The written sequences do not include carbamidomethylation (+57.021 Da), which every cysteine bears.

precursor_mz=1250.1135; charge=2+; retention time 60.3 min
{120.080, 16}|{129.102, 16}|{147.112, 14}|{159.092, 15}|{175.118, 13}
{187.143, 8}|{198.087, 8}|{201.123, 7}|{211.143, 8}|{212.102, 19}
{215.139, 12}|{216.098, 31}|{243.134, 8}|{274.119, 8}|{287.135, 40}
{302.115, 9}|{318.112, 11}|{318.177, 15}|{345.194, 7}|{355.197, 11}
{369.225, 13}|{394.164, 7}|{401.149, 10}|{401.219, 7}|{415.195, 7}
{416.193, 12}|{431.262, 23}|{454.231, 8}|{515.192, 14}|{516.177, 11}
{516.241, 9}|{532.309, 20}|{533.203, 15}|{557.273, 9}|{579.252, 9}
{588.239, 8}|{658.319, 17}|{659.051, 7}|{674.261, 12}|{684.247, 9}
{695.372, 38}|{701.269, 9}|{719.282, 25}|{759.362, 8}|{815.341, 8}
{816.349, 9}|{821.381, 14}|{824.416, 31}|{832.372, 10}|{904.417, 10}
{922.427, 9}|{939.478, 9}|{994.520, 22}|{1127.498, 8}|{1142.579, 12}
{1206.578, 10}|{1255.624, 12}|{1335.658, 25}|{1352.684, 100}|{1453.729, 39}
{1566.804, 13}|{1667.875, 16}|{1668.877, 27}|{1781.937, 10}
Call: TNAMDWITLTPNFGLEYTLGNK
Confidence: 99%
Monoisotopic mass: 2498.2152 Da; Precursor error: -1.1 ppm; Backbone bonds with an ion: 16 of 21; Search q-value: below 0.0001; Precursor neutral mass: 2498.212 Da
Peaks accounted for:
y12 1352.68
b3 287.14
y13 1453.73
y6 695.37
b2 216.10
y7 824.42
y15 13C 1668.88
y12-NH3 1335.66
b6 719.28
y4 431.26
y9 994.52
y5 532.31
int(PN) 212.10
int(PNFGLE) 658.32
immonium F 120.08
y15 1667.88
y1-H2O 129.10
immonium W 159.09
b5 533.20
y3 318.18
y1 147.11
b5-H2O 515.19
y14 1566.80
y20++ 1142.58
int(IT) 215.14
y11 1255.62
int(PNFG) 416.19
int(AMD) 318.11
b5-NH3 516.18
b4-NH3 401.15
b7 832.37
int(DW) 302.12
int(DWIT) 516.24
b6-H2O 701.27
int(LE) 243.13
int(DW-CO) 274.12
b2-H2O 198.09
b7-NH3 815.34
int(IT-CO) 187.14
int(DWI) 415.20
int(WIT) 401.22
int(EYT) 394.16

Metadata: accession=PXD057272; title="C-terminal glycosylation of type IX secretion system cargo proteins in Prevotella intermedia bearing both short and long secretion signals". The sample originates from Prevotella intermedia ATCC 25611 = DSM 20706. The digesting enzyme was trypsin. Acquisition instrument: Orbitrap Fusion Lumos.